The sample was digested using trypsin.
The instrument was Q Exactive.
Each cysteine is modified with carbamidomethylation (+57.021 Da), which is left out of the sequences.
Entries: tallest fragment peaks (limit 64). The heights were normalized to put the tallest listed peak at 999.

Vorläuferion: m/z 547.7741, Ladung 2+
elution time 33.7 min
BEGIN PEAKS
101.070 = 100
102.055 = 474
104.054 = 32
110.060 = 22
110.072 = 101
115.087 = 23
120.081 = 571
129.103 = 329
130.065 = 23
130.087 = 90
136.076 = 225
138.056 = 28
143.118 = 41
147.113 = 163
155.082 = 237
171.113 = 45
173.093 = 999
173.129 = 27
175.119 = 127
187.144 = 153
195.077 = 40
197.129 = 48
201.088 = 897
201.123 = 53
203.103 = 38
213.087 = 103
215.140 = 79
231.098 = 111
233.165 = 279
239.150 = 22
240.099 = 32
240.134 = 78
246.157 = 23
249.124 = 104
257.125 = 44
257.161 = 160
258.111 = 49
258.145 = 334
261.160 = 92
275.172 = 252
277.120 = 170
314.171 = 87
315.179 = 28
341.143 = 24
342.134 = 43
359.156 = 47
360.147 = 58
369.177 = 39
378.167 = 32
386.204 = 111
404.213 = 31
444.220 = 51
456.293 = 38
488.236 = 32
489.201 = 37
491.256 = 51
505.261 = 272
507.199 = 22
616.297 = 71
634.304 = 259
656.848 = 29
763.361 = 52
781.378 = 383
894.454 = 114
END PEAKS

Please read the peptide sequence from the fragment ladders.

The precursor m/z of 547.7741 at charge 2+ translates to a neutral mass of 1093.534 Da.

Reading from the C-terminal end, the y series starts at water plus a proton (19.018):
y1 147.113: +128.095 = K
y2 275.172: +128.059 = Q
y3 404.213: +129.041 = E
y4 505.261: +101.048 = T
y5 634.304: +129.043 = E
y6 781.378: +147.074 = F
y7 894.454: +113.076 = L/I
Beyond the last y ion, up to the whole peptide (MH+): 200.09 = a gap that fits A + E (order open)

b series read N-terminus first; origin at a proton (1.007):
b2 201.088: +200.081 = a gap that fits A + E (order open)
b3 314.171: +113.083 = L/I

Putting the steps together: [gap 200.081]LFETEQK. This is not a full sequence. L is written for L/I.

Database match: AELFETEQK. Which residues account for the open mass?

- AE: calculated 200.080, observed 200.081
Whole peptide: calculated 1093.529 Da, measured 1093.534.

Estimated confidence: 99%
Matched peaks:
- 147.113: y1
- 275.172: y2
- 404.213: y3
- 505.261: y4
- 634.304: y5
- 781.378: y6
- 894.454: y7
- 201.088: b2
- 314.171: b3
- 129.103: y1-H2O
- 130.087: y1-NH3
- 257.161: y2-H2O
- 258.145: y2-NH3
- 386.204: y3-H2O
- 488.236: y4-NH3
- 616.297: y5-H2O
- 763.361: y6-H2O
- 173.093: a2
- 203.103: ET-CO internal
- 213.087: ET-H2O internal
- 231.098: ET internal
- 233.165: LF-CO internal
- 240.099: EQ-H2O internal
- 249.124: FE-CO internal
- 258.111: EQ internal
- 261.160: LF internal
- 277.120: FE internal
- 341.143: TEQ-H2O internal
- 359.156: TEQ internal
- 378.167: FET internal
- 101.070: imm. Q
- 102.055: imm. E
- 120.081: imm. F